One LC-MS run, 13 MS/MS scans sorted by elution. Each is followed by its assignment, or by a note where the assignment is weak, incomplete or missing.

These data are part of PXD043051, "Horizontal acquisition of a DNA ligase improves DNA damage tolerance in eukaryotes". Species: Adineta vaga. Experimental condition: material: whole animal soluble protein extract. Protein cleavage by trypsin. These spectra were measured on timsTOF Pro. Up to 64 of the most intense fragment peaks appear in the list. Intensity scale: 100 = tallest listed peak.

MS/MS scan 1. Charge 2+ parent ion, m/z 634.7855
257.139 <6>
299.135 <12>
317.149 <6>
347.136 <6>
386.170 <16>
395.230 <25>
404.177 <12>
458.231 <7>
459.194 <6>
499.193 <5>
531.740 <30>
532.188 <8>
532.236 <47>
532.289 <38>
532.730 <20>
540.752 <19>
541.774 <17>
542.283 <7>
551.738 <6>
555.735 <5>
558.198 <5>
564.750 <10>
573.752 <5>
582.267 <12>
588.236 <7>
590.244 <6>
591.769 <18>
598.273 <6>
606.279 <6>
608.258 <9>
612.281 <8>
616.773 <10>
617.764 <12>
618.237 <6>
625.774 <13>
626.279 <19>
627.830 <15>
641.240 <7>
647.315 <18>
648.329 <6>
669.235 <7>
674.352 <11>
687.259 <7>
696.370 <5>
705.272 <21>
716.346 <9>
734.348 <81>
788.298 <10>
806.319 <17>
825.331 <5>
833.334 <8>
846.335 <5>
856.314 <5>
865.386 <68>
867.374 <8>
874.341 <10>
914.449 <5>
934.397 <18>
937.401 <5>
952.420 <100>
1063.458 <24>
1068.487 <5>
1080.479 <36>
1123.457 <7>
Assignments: 395.230 is y3, 532.289 is y4, 647.315 is y5, 734.348 is y6, 865.386 is y7, 952.420 is y8, 1080.479 is y9, 317.149 is b3, 404.177 is b4, 874.341 is b8, 716.346 is y6-H2O, 1063.458 is y9-NH3, 531.740 is y9-H2O²⁺, 532.236 is y9-NH3²⁺, 582.267 is y10-H2O²⁺, 299.135 is b3-H2O, 386.170 is b4-H2O, 625.774 is p-H2O²⁺, 347.136 is internal QSM, 626.279 is p-H2O²⁺ iso1
Hits: {"STQSMSDHFTK": 0.99}
Measured neutral mass: 1267.556 Da

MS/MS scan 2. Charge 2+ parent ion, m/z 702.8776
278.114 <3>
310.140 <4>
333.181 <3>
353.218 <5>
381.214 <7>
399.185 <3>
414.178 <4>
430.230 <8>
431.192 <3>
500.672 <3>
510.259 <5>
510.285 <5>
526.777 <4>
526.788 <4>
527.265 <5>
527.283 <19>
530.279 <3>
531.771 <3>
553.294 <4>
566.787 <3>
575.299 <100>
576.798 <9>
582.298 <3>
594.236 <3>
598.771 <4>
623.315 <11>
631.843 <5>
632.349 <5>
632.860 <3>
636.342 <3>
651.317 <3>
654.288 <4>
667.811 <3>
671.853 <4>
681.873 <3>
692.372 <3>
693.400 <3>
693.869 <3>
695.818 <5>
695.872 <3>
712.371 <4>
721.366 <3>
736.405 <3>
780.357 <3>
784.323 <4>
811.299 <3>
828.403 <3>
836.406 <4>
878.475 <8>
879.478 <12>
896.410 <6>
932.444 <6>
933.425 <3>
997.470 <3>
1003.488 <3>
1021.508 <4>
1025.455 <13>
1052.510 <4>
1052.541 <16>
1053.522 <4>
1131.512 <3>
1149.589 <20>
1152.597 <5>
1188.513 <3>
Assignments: 333.181 is y3, 430.230 is y4, 527.283 is y5, 712.371 is y7, 1052.541 is y10, 526.777 is y10²⁺, 1149.589 is y11, 575.299 is y11²⁺, 631.843 is y12²⁺, 353.218 is b4, 693.400 is b7, 878.475 is b9, 510.259 is y5-NH3, 623.315 is y6-H2O, 566.787 is y11-NH3²⁺, 693.869 is p-H2O²⁺, 310.140 is internal PPD, 632.349 is y12²⁺ iso1
Hits: {"AALPPKDANPPDAK": 0.99}
Measured neutral mass: 1403.741 Da

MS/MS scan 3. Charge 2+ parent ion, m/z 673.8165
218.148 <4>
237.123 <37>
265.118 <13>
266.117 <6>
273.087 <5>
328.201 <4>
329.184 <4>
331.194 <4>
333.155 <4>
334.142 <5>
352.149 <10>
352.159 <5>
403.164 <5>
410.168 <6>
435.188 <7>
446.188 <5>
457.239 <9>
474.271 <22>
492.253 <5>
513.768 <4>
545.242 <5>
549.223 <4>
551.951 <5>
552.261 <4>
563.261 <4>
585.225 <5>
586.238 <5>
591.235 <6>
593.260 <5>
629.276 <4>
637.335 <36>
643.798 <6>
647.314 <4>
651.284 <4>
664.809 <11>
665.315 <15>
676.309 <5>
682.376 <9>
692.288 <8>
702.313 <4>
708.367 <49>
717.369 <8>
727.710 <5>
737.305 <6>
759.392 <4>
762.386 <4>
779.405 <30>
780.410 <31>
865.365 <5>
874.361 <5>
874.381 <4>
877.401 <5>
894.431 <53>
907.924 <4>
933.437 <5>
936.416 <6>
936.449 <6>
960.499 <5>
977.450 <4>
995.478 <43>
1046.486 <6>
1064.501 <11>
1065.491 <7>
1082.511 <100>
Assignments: 218.148 is y2, 474.271 is y4, 637.335 is y5, 708.367 is y6, 779.405 is y7, 894.431 is y8, 995.478 is y9, 352.149 is b3, 328.201 is y3-H2O, 329.184 is y3-NH3, 457.239 is y4-NH3, 762.386 is y7-NH3, 877.401 is y8-NH3, 334.142 is b3-H2O, 435.188 is b4-H2O, 692.288 is b7-H2O, 664.809 is p-H2O²⁺, 237.123 is internal YT-CO, 265.118 is internal YT, 665.315 is p-H2O²⁺ iso1
Hits: {"SYTTDAAYQQAK": 0.99}
Measured neutral mass: 1345.618 Da

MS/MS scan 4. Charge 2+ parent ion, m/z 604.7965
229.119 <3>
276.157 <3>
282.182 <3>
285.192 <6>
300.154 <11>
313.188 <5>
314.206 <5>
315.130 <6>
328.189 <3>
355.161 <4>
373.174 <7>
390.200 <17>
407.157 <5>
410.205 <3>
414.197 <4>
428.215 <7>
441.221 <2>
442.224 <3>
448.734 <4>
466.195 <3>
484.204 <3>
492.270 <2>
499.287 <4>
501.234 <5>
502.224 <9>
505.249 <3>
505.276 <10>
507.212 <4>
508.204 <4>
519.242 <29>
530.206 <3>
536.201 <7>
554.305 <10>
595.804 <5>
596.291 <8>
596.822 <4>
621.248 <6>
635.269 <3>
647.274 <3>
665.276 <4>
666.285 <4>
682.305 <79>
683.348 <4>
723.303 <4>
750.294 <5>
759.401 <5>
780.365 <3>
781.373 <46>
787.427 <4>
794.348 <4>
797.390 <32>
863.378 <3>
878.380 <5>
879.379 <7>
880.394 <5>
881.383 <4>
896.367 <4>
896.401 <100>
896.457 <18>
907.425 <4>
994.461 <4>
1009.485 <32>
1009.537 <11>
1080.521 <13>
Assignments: 276.157 is y2, 390.200 is y3, 519.242 is y4, 682.305 is y5, 781.373 is y6, 896.401 is y7, 1009.485 is y8, 505.249 is y8²⁺, 1080.521 is y9, 313.188 is b4, 428.215 is b5, 373.174 is y3-NH3, 501.234 is y4-H2O, 665.276 is y5-NH3, 879.379 is y7-NH3, 410.205 is b5-H2O, 285.192 is a4, 229.119 is internal LD, 300.154 is internal ALD, 328.189 is internal LDV, 407.157 is internal YEN, 507.212 is internal DVYE, 536.201 is internal YENE
Hits: {"GAALDVYENEK": 0.99}
Measured neutral mass: 1207.578 Da

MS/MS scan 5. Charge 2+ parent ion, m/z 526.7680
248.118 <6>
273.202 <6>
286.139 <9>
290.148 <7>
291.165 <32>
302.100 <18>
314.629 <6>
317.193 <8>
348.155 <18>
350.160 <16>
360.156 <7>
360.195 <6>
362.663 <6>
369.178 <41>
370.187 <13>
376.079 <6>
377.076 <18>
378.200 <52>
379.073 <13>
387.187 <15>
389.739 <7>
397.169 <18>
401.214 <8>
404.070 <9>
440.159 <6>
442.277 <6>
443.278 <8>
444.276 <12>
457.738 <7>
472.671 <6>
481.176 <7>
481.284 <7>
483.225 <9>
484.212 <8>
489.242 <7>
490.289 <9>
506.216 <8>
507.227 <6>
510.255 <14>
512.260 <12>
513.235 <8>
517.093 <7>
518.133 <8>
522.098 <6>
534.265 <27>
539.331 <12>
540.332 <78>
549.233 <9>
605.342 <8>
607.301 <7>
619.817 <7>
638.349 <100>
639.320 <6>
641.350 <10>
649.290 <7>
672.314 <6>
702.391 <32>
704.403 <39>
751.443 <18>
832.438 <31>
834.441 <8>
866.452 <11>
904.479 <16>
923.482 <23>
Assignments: 291.165 is y3, 378.200 is y4, 638.349 is y6, 751.443 is y7, 866.452 is y8, 923.482 is y9, 302.100 is b3, 360.195 is y4-H2O, 397.169 is b4-H2O, 510.255 is b5-H2O, 286.139 is internal GDL
Hits: {"EGDLLFSSGK": 0.99}
Measured neutral mass: 1051.521 Da

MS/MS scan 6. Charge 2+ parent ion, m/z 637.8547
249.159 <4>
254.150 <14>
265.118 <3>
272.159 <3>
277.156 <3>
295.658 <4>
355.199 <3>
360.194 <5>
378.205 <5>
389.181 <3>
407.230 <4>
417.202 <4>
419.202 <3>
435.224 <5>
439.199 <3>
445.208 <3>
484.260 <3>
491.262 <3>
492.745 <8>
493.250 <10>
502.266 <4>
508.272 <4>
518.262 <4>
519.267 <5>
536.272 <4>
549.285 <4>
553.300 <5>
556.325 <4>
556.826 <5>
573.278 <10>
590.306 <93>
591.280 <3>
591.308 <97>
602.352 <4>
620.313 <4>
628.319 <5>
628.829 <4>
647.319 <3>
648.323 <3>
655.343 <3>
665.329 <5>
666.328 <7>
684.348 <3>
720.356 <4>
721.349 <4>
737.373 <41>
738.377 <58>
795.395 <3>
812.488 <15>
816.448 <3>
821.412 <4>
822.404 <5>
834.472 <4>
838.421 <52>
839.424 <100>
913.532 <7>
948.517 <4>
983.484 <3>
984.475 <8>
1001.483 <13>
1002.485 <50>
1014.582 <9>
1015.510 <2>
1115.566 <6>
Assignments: 602.352 is y5, 812.488 is y7, 913.532 is y8, 1014.582 is y9, 556.325 is y10²⁺, 1015.510 is b9, 445.208 is b4-H2O, 655.343 is b6-H2O, 556.826 is y10²⁺ iso1
Hits: {"YPTTPINIDIK": 0.90}
Measured neutral mass: 1273.695 Da
Probable second peptide in the scan: GTLYTFPGNFR (2+), giving 272.159 is b3, 435.224 is b4, 493.250 is y4, 536.272 is b5, 590.306 is y5, 737.373 is y6, 838.421 is y7, 1001.483 is y8

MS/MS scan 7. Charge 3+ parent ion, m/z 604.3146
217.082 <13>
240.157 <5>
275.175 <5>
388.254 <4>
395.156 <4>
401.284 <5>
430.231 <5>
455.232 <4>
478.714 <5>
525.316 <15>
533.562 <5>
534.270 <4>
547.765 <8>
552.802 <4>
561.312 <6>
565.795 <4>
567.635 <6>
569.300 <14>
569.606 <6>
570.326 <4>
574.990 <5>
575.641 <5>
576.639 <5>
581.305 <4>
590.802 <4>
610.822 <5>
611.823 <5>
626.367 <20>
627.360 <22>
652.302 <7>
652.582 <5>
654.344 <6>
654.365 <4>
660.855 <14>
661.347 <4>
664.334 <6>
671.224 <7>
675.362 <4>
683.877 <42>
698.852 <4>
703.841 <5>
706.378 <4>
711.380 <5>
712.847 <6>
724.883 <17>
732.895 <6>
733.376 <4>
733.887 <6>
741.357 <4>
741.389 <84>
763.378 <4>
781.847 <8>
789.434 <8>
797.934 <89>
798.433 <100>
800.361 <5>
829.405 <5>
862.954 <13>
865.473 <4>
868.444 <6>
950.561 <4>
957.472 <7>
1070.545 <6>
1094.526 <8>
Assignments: 275.175 is y2, 388.254 is y3, 525.316 is y4, 654.365 is y5, 626.367 is y10²⁺, 683.877 is y11²⁺, 741.389 is y12²⁺, 797.934 is y13²⁺, 217.082 is b2, 829.405 is b7, 561.312 is y9-NH3²⁺, 675.362 is y11-NH3²⁺, 703.841 is b12-NH3²⁺, 798.433 is y13²⁺ iso1
Hits: {"SELDDLRSQIEHIQK": 0.99}
Measured neutral mass: 1809.922 Da

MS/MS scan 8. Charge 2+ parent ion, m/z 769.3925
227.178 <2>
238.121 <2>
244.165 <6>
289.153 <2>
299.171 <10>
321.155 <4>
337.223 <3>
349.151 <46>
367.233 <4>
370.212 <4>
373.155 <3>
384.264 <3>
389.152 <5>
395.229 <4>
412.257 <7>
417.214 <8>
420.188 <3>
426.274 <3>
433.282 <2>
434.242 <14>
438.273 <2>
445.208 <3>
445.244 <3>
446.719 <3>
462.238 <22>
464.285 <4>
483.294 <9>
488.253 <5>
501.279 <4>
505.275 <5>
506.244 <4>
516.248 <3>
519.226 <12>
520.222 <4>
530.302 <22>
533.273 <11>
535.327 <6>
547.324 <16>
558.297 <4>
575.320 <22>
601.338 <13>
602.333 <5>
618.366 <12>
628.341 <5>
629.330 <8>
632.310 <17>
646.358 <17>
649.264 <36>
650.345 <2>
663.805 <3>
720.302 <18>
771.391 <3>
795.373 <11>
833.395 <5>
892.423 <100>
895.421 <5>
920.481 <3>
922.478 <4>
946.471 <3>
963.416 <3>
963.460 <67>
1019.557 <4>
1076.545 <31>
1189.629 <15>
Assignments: 244.165 is y2, 519.226 is y4, 632.310 is y5, 795.373 is y6, 892.423 is y7, 446.719 is y7²⁺, 963.460 is y8, 1076.545 is y9, 1189.629 is y10, 349.151 is b3, 462.238 is b4, 575.320 is b5, 646.358 is b6, 1019.557 is b9, 650.345 is y11-H2O²⁺, 445.208 is b4-NH3, 558.297 is b5-NH3, 628.341 is b6-H2O, 629.330 is b6-NH3, 321.155 is a3, 434.242 is a4, 547.324 is a5, 618.366 is a6, 227.178 is internal LL, 299.171 is internal GQL, 389.152 is internal LC(cam)D, 412.257 is internal GQLL, 426.274 is internal QLLA, 445.244 is internal LAPY, 649.264 is internal PYLC(cam)D
Hits: {"YGQLLAPYLC(cam)DPK": 0.99}
Measured neutral mass: 1536.770 Da

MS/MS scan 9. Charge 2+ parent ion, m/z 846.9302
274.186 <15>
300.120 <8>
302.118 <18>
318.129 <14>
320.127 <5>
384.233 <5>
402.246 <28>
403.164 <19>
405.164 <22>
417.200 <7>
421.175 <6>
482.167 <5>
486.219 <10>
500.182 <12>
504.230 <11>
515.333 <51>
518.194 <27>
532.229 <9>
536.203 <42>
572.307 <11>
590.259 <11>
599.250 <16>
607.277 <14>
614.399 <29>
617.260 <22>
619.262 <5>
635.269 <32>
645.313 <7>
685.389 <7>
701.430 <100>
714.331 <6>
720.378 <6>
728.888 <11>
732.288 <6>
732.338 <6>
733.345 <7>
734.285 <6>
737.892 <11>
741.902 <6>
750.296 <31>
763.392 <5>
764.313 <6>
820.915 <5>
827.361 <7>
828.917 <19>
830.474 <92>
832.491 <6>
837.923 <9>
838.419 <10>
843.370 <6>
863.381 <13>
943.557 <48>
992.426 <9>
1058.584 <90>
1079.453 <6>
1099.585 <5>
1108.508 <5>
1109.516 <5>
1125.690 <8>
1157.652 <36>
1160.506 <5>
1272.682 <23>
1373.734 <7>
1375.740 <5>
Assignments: 274.186 is y2, 402.246 is y3, 515.333 is y4, 614.399 is y5, 701.430 is y6, 830.474 is y7, 943.557 is y8, 1058.584 is y9, 1157.652 is y10, 1272.682 is y11, 1373.734 is y12, 737.892 is y13²⁺, 320.127 is b3, 421.175 is b4, 536.203 is b5, 635.269 is b6, 750.296 is b7, 863.381 is b8, 992.426 is b9, 1079.453 is b10, 384.233 is y3-H2O, 728.888 is y13-H2O²⁺, 302.118 is b3-H2O, 403.164 is b4-H2O, 518.194 is b5-H2O, 617.260 is b6-H2O, 732.288 is b7-H2O, 1160.506 is b11-H2O, 607.277 is a6, 837.923 is p-H2O²⁺, 838.419 is p-NH3²⁺, 300.120 is internal TTD-H2O, 318.129 is internal TTD, 405.164 is internal STTD, 417.200 is internal TTDV
Hits: {"MSTTDVDLESVLQVR": 0.99}
Measured neutral mass: 1691.846 Da

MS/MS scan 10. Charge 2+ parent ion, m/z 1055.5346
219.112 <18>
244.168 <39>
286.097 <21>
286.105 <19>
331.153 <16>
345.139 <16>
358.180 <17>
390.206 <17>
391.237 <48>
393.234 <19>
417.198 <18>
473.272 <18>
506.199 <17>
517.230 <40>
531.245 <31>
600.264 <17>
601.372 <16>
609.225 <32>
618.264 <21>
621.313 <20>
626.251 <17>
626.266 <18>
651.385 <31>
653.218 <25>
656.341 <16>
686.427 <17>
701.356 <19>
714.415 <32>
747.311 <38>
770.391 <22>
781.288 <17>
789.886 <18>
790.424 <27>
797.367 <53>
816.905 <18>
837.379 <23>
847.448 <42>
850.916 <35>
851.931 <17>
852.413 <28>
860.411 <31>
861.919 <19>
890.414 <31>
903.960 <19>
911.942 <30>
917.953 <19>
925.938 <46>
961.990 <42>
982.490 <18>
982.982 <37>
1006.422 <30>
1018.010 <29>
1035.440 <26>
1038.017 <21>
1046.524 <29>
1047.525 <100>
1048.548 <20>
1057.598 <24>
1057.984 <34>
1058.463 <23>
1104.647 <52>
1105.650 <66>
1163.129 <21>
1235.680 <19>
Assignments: 391.237 is y3, 651.385 is y5, 1104.647 is y9, 1235.680 is y10, 790.424 is y13²⁺, 847.448 is y14²⁺, 417.198 is b4, 531.245 is b5, 618.264 is b6, 747.311 is b7, 1006.422 is b9, 860.411 is b15²⁺, 925.938 is b16²⁺, 982.490 is b17²⁺, 286.105 is b3-H2O, 600.264 is b6-H2O, 1046.524 is p-H2O²⁺, 345.139 is internal SEQ, 714.415 is internal PLKDFI, 1105.650 is y9 iso1
Hits: {"STDINSEQMPLKDFIMIK": 0.99}
Measured neutral mass: 2109.055 Da

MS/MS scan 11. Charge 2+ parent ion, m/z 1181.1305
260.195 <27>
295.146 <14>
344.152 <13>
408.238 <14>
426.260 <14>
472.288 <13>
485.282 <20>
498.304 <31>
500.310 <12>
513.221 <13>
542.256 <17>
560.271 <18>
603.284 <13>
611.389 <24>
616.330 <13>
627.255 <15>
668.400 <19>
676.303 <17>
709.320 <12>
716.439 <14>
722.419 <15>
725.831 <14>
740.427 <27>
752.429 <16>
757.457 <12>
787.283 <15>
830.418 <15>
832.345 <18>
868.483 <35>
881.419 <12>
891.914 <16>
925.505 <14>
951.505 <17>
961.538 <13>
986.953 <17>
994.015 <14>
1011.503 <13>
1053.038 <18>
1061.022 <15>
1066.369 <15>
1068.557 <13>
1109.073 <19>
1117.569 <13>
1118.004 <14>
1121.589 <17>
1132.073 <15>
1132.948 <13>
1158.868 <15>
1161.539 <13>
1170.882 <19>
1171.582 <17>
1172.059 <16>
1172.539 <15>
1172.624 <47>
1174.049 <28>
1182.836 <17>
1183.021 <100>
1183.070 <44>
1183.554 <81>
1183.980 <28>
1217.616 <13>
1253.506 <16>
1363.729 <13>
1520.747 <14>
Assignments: 260.195 is y2, 1121.589 is y9, 498.304 is b4, 611.389 is b5, 740.427 is b6, 868.483 is b7, 994.015 is b16²⁺, 722.419 is b6-H2O
Hits: {"LKQQIEQMQIDYQNLLDIK": 0.90}
Measured neutral mass: 2360.246 Da

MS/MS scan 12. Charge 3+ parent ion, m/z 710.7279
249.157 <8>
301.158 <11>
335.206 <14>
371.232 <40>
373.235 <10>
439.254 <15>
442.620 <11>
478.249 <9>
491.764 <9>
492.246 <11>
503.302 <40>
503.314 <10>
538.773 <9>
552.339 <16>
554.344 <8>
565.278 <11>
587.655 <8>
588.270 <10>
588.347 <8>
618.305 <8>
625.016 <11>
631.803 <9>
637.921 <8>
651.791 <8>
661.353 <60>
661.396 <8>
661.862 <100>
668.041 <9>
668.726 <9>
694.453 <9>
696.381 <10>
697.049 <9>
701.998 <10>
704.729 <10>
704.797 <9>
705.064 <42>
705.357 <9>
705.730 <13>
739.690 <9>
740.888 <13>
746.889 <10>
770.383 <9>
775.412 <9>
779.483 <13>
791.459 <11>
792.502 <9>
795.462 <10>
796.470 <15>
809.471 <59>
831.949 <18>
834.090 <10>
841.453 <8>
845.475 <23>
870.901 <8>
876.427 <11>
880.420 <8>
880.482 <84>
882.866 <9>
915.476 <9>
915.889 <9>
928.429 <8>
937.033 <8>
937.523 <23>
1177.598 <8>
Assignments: 845.475 is y7, 661.353 is y11²⁺, 775.412 is y13²⁺, 831.949 is y14²⁺, 880.482 is y15²⁺, 937.033 is y16²⁺, 625.016 is y16³⁺, 371.232 is b3, 694.453 is b6, 809.471 is b7, 791.459 is b7-H2O, 841.453 is b15-NH3²⁺, 704.729 is p-H2O³⁺, 705.064 is p-NH3³⁺, 439.254 is internal PIID
Hits: {"EKLPIIDPHEIWGGLWVK": 0.90}
Measured neutral mass: 2129.162 Da

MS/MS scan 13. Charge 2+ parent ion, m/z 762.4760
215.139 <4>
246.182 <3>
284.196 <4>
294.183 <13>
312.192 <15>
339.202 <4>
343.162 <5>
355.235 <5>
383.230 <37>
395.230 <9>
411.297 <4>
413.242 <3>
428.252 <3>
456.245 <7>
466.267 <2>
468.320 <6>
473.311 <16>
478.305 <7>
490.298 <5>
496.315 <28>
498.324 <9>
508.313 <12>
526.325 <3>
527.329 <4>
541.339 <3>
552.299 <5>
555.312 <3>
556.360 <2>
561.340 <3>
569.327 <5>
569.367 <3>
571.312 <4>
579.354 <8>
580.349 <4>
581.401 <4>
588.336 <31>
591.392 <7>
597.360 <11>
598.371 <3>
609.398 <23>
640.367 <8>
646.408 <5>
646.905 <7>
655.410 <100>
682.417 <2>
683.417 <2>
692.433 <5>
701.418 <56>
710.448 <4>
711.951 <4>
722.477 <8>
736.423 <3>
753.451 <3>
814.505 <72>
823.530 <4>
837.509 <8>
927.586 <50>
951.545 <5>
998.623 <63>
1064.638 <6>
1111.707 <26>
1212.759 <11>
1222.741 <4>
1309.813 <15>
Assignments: 246.182 is y2, 473.311 is y4, 588.336 is y5, 701.418 is y6, 814.505 is y7, 927.586 is y8, 998.623 is y9, 1111.707 is y10, 556.360 is y10²⁺, 1212.759 is y11, 1309.813 is y12, 655.410 is y12²⁺, 711.951 is y13²⁺, 215.139 is b2, 312.192 is b3, 413.242 is b4, 526.325 is b5, 597.360 is b6, 710.448 is b7, 823.530 is b8, 571.312 is y5-NH3, 598.371 is y11-NH3²⁺, 646.408 is y12-H2O²⁺, 294.183 is b3-H2O, 395.230 is b4-H2O, 508.313 is b5-H2O, 579.354 is b6-H2O, 692.433 is b7-H2O, 284.196 is a3, 569.367 is a6, 343.162 is internal IDN, 383.230 is internal PTLA, 411.297 is internal LALL, 456.245 is internal LIDN, 496.315 is internal PTLAL, 609.398 is internal PTLALL, 646.905 is y12-H2O²⁺ iso1
Hits: {"TIPTLALLIDNIVK": 0.50, "TLPTIALLIDNIVK": 0.50}
These differ only by I and L, which have the same mass.
Measured neutral mass: 1522.937 Da